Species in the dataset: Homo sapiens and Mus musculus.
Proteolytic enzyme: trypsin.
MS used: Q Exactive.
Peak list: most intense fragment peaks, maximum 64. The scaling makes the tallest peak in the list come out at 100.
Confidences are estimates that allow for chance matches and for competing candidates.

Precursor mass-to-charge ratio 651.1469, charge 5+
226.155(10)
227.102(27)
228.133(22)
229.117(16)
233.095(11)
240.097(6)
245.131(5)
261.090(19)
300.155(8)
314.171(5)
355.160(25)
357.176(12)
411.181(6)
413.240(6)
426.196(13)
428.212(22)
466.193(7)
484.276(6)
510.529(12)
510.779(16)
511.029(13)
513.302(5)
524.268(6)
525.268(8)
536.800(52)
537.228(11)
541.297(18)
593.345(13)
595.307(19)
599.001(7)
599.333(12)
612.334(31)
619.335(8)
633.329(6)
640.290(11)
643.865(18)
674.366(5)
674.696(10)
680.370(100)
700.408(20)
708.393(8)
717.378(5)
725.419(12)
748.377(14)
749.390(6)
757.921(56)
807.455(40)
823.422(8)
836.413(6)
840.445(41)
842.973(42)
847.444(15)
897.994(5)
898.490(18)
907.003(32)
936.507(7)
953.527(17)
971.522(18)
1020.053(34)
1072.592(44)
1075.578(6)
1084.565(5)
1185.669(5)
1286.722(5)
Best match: NLEALALDLMEPEQAVDLTLPKVEAMNKR
Reliability: 0.99
Modifications: none | Theoretical neutral mass: 3250.6941 Da | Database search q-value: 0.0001 | Stretches of unproven order: N1-L2, P21-K22, A25-R29
Fragment annotation: 226.155 is PK internal, 227.102 is EP internal, 228.133 is b2, 229.117 is LD internal, 233.095 is ME-CO internal, 245.131 is LM internal, 261.090 is ME internal, 300.155 is ALD internal, 314.171 is LEA internal, 355.160 is PEQ internal, 357.176 is b3, 413.240 is LALD internal, 426.196 is PEQA internal, 428.212 is b4, 513.302 is a5, 524.268 is b5-NH3, 525.268 is PEQAV internal, 536.800 is y9^2, 541.297 is b5, 593.345 is y10^2, 595.307 is b6-NH3, 612.334 is b6, 619.335 is y5, 640.290 is PEQAVD internal, 643.865 is y11^2, 680.370 is y18^3, 700.408 is y12^2, 708.393 is b7-NH3, 725.419 is b7, 748.377 is y6, 757.921 is y13^2, 807.455 is y14^2, 823.422 is b8-NH3, 840.445 is b8, 842.973 is y15^2, 847.444 is y7, 897.994 is y16-H2O^2, 898.490 is y16-NH3^2, 907.003 is y16^2, 936.507 is b9-NH3, 953.527 is b9, 971.522 is y17^2, 1020.053 is y18^2, 1072.592 is y9, 1084.565 is b10, 1185.669 is y10, 1286.722 is y11